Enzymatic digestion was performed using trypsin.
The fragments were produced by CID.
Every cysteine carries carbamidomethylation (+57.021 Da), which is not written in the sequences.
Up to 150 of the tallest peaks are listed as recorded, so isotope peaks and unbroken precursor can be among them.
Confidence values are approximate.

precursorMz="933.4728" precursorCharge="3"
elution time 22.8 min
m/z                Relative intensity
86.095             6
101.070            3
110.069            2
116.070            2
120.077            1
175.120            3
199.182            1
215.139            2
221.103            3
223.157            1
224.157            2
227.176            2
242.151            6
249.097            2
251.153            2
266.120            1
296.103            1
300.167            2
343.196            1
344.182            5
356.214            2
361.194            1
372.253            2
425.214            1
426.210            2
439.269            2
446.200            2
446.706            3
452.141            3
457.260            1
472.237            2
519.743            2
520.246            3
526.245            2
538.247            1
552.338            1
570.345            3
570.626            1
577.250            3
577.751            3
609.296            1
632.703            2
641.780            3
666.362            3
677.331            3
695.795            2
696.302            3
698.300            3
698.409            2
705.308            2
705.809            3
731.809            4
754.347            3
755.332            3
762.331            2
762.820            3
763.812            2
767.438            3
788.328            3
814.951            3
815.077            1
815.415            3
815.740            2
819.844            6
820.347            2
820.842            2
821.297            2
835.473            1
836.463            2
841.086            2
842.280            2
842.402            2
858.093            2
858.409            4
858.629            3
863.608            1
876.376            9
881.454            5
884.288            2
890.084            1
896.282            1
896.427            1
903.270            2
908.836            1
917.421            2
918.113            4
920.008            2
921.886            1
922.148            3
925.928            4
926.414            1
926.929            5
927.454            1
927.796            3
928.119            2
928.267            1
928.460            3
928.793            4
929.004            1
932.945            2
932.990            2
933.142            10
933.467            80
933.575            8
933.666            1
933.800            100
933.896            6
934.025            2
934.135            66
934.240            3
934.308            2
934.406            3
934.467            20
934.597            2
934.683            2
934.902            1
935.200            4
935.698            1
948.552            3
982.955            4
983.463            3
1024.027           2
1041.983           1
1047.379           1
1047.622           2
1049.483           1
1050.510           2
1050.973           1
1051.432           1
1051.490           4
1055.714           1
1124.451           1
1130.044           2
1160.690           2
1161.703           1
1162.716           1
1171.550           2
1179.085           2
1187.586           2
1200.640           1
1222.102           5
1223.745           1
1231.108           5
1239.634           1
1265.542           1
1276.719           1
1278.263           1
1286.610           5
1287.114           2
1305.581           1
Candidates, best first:
  IIETLQHIVLNN[Deamidated]QQDFHDDVSYR (prob. 0.40)
  IIETLQHIVLN[Deamidated]NQQDFHDDVSYR (prob. 0.30)
  IIETLQHIVLNNQQ[Deamidated]DFHDDVSYR (prob. 0.10)
  IIETLQHIVLNNQ[Deamidated]QDFHDDVSYR (prob. 0.05)
Localization is not certain.
Neutral mass: 2797.397 Da
Annotated peaks for the first candidate:
- 86.095: immonium L/I
- 101.070: immonium Q
- 110.069: immonium H
- 175.120: y1
- 199.182: a2
- 227.176: b2
- 343.196: int. TLQ
- 344.182: int. IET
- 356.214: b3
- 425.214: y3
- 446.200: y7 2+
- 457.260: b4
- 519.743: y8 2+
- 520.246: y8 2+ isotope
- 552.338: b5-H2O
- 570.345: b5
- 577.250: y9 2+
- 577.751: y9 2+ isotope
- 696.302: y11-H2O 2+
- 698.409: b6
- 705.308: y11 2+
- 705.809: y11 2+ isotope
- 754.347: y6
- 762.820: y12 2+
- 814.951: b14-NH3 2+
- 819.844: y13 2+
- 820.347: y13 2+ isotope
- 820.842: y13 2+ 2nd isotope
- 835.473: b7
- 876.376: y14 2+
- 917.421: y15-NH3 2+
- 925.928: y15 2+
- 927.454: p-H2O 3+
- 927.796: p-NH3 3+
- 933.467: p 3+
- 933.800: p 3+ isotope
- 934.135: p 3+ 2nd isotope
- 948.552: b8
- 1041.983: y17-H2O 2+
- 1047.622: b9
- 1050.973: y17 2+
- 1160.690: b10
- 1161.703: b10 isotope
- 1162.716: b10 2nd isotope
- 1171.550: y19 2+
- 1179.085: b20-NH3 2+
- 1187.586: b20 2+
- 1222.102: y20 2+
- 1231.108: b21 2+
- 1286.610: y21 2+
- 1287.114: y21 2+ isotope